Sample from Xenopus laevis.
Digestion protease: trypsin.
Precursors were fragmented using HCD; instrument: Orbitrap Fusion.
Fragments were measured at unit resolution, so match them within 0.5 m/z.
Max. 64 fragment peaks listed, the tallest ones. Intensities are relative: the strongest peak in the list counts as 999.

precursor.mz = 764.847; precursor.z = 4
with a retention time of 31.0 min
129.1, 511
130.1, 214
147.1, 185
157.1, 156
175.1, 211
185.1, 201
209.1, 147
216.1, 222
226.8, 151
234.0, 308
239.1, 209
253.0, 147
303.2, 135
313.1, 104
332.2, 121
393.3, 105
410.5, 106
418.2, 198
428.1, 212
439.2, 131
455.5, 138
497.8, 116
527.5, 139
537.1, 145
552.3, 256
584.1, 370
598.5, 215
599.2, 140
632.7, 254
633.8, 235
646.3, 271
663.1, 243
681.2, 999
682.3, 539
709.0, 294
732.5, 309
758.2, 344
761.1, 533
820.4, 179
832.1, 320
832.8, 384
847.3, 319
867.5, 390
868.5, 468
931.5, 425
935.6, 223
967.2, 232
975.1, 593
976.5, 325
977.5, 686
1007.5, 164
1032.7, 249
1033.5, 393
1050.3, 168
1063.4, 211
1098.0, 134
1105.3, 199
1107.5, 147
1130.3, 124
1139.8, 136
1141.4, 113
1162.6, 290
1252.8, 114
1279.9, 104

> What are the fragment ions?
m/z 129.1: y1-18
m/z 147.1: y1
m/z 216.1: y2-18
m/z 234.0: y2
m/z 253.0: b2
m/z 418.2: y4
m/z 439.2: b4
m/z 552.3: b5
m/z 598.5: b11^2+
m/z 663.1: b6-18
m/z 681.2: b6
m/z 682.3: b6 isotope
m/z 732.5: y7
m/z 832.1: y15^2+
m/z 847.3: y8
m/z 867.5: y16^2+
m/z 931.5: y18^2+
m/z 935.6: y27^3+
m/z 975.1: y19^2+
m/z 976.5: y9
m/z 1032.7: y20^2+
m/z 1139.8: y22^2+

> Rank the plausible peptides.
DHGEIEPSQDSGAAEDRSQAEDQSVALSK
Estimated probability: 99%

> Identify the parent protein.
Transforming acidic coiled-coil-containing protein 3 (tacc3, Q9PTG8), residues 492 to 520; number of other genes with the same peptide: 1.

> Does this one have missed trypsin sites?
Total missed: 1 (after R17).

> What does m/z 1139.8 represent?
mz=1139.8; ion=y22^2+; description=the last 22 residues (SQDSGAAEDRSQAEDQSVALSK), charge 2+

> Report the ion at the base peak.
The m/z 681.2 peak is b6, meaning the first 6 residues (DHGEIE), charge 1+.